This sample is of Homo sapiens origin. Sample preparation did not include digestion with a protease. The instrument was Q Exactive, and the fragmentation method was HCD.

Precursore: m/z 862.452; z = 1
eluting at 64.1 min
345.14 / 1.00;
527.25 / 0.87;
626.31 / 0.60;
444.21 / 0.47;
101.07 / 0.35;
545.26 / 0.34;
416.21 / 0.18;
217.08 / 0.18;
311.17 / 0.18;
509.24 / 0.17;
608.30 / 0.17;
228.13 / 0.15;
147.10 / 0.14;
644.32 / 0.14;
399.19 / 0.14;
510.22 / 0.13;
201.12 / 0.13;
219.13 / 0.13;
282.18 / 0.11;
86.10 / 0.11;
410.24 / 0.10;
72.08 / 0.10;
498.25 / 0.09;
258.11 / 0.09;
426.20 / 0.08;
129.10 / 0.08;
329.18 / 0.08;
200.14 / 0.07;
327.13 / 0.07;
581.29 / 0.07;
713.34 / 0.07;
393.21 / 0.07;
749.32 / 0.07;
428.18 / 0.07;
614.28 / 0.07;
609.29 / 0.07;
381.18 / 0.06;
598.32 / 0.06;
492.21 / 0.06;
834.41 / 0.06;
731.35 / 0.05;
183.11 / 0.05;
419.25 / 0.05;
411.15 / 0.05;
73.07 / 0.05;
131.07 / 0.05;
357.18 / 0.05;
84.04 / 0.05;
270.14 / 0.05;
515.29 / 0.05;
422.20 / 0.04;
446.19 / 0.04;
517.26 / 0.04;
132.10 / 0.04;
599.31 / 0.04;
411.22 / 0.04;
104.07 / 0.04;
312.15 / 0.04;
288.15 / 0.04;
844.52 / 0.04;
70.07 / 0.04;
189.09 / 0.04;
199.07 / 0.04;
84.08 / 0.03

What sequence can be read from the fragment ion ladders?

With a charge of 1+, the precursor at m/z 862.452 amounts to 861.445 Da as a neutral molecule.

For the y series, read from the C-terminus and start from water plus a proton (19.018):
y1 132.10: +113.08 = L/I
y2 219.13: +87.03 = S
y4 419.25: +200.12 = a gap that may be L/I + S, or T + V (this step gives no order)
Remaining mass between the last y ion and MH+: 443.20 = a gap of unknown composition

b ladder, read from the N-terminal end, beginning with a proton (1.007):
b2 217.08: +216.07 = a gap that may be D + T, or E + S (this step gives no order)
b3 345.14: +128.06 = Q
b4 444.21: +99.07 = V
b5 545.26: +101.05 = T
b6 644.32: +99.06 = V
b7 731.35: +87.03 = S
The gap from the last b ion to the whole peptide (MH+, less water) is 113.09, which corresponds to L/I

These steps get as far as <216.07>QVTVSL, leaving the gaps open. L is written for L/I.

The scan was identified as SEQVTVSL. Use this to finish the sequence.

SE weighs 216.075, for the gap of 216.07.
Peptide mass: 861.444 Da (calculated).

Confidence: firm
Assignments: 345.14 = b3, 527.25 = b5-H2O, 626.31 = b6-H2O, 444.21 = b4, 101.07 = imm Q, 545.26 = b5, 416.21 = a4, 217.08 = b2, 311.17 = int. QVT-H2O, 228.13 = int. QV, 644.32 = b6, 201.12 = y2-H2O, 219.13 = y2, 86.10 = imm L/I, 72.08 = imm V, 258.11 = int. EQ, 426.20 = b4-H2O, 329.18 = int. QVT, 200.14 = int. QV-CO, 713.34 = b7-H2O, 731.35 = b7, 419.25 = y4, 357.18 = int. EQV, 84.04 = imm E-H2O, 270.14 = int. TVS-H2O, 517.26 = a5, 132.10 = y1, 288.15 = int. TVS, 189.09 = a2